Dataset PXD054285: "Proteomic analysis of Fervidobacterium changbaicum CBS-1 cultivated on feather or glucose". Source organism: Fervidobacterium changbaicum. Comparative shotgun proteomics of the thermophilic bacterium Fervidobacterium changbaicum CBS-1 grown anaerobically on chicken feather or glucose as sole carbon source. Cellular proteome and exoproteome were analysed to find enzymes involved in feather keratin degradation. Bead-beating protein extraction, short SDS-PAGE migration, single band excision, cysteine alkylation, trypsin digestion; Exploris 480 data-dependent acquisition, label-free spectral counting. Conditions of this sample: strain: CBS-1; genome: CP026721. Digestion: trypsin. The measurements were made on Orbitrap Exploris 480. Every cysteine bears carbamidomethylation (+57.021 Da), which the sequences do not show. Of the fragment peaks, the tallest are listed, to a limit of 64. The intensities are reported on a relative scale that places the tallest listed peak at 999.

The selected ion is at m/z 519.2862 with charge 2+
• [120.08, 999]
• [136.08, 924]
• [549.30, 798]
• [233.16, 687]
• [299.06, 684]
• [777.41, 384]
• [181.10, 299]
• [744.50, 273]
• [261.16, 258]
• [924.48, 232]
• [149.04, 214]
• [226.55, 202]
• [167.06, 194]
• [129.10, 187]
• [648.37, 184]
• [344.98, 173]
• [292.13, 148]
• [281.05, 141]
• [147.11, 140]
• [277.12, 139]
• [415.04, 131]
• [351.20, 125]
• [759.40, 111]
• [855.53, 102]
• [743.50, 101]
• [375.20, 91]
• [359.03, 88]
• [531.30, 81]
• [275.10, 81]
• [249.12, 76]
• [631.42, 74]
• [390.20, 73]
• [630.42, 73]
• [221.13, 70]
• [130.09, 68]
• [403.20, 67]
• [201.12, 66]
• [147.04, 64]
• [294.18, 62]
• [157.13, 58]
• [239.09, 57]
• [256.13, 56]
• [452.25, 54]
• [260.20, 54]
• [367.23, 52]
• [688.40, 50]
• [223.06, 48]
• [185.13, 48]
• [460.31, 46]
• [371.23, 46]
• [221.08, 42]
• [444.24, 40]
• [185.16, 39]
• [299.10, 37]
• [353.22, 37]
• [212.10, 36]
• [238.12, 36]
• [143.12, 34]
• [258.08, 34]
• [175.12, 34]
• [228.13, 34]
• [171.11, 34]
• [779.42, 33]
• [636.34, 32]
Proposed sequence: LFEVPTGFK (confidence 99%)
Mods: none
Molecular formula: C51H76N10O13
Precursor mass error: -1.4 ppm
Cleavages seen: 8 of 8
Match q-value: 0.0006
Organism: Fervidobacterium changbaicum
Observed mass: 1036.558 Da
Assignments:
147.11,y1 +K
294.18,y2 +F
351.20,y3 +G
452.25,y4 +T
549.30,y5 +P
648.37,y6 +V
777.41,y7 +E
924.48,y8 +F
261.16,b2 +LF
390.20,b3 +E
129.10,y1-H2O
130.09,y1-NH3
531.30,y5-H2O
759.40,y7-H2O
233.16,a2
238.12,int(PTG-H2O)
249.12,int(FE-CO)
256.13,int(PTG)
277.12,int(FE)
403.20,int(PTGF)
120.08,Imm-F